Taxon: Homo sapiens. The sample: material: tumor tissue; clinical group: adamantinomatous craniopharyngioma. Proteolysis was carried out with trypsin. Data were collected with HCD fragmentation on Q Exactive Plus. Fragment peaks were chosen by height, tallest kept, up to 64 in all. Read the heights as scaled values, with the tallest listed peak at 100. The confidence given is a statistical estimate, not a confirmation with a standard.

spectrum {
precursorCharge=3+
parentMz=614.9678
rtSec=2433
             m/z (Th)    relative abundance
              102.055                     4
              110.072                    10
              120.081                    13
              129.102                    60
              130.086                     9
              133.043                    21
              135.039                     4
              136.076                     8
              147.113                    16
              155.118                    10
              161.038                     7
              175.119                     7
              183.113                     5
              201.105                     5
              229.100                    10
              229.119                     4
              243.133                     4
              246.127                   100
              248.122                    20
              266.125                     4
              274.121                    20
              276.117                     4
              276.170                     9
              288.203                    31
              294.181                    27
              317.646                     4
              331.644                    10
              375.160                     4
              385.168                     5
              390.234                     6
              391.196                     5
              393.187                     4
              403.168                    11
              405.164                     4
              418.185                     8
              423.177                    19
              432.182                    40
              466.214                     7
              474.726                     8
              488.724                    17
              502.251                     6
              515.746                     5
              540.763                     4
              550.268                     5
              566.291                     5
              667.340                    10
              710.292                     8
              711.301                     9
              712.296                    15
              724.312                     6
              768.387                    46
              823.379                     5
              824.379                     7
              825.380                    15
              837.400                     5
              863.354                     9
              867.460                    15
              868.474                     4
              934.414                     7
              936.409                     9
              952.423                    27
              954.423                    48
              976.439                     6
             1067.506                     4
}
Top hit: HQHVC(+57.02)SNLVTTYDLR
Match confidence: very high, 99%
Elemental formula: C78H123N25O25S; Monoisotopic mass: 1841.8843 Da; Cleavages seen: 11 of 14; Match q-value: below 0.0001; Source protein: Extracellular matrix organizing protein FRAS1 (FRAS1, Q86XX4); Precursor neutral mass: 1841.882 Da; Residues the ladder does not order: H1-Q2, H3-V4, Y12-D13
Peak assignments:
y6	768.387
b7++	432.182
y2	288.203
imm. C(cam)	133.043
b7-H2O++	423.177
b8++	488.724
y7	867.460
y5	667.340
imm. H	110.072
b5++	331.644
b7	863.354
imm. Y	136.076
y1	175.119
b4	502.251
b8	976.439
y4	566.291
b3-H2O	385.168
b6++	375.160
b2	266.125